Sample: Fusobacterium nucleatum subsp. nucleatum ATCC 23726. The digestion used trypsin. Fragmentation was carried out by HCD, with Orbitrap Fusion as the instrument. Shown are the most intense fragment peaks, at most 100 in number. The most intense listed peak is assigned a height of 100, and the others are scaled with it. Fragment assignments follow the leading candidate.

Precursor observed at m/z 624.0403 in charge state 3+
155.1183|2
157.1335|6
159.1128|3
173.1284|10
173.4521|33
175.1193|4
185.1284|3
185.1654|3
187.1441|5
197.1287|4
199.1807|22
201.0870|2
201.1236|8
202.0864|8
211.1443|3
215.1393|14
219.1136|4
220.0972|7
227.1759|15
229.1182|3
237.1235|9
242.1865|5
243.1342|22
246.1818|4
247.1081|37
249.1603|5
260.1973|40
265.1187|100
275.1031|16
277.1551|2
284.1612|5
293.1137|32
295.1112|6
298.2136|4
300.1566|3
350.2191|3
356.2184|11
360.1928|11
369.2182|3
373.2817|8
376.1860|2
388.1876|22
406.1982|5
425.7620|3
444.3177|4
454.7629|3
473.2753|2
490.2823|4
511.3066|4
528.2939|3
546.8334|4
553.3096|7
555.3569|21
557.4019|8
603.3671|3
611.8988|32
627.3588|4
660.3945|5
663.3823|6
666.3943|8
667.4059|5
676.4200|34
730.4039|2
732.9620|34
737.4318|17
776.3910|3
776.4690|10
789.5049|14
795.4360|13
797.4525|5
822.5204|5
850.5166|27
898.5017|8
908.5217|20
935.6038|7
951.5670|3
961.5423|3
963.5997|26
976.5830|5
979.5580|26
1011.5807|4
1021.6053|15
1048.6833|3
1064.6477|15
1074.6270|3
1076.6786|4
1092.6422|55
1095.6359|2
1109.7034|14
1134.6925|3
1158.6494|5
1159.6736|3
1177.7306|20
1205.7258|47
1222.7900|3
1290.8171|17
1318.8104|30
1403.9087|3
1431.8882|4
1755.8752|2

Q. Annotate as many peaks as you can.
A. 187.1441 y3++; 242.1865 y2-H2O; 260.1973 y2; 265.1187 a2; 275.1031 b2-H2O; 293.1137 b2; 298.2136 int IAL; 300.1566 int ADI; 356.2184 int LLE; 373.2817 y3; 388.1876 b3-H2O; 406.1982 b3; 444.3177 y4; 553.3096 int PLRAD; 555.3569 y10++; 557.4019 y5; 611.8988 y11++; 666.3943 int PLRADI; 676.4200 y12++; 732.9620 y13++; 789.5049 y14++; 797.4525 b14-NH3++; 1109.7034 y10; 1222.7900 y11

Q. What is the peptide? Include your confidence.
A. EYLLELPLRADIALIK (99%)

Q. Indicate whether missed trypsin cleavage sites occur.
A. 1 skipped, after R9.

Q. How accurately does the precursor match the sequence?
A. Calculation gives m/z 624.0398, hence an error of +0.8 ppm.

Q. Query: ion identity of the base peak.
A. Peak m/z 265.1187 -> a2: the first 2 residues (EY), charge 1+, minus CO.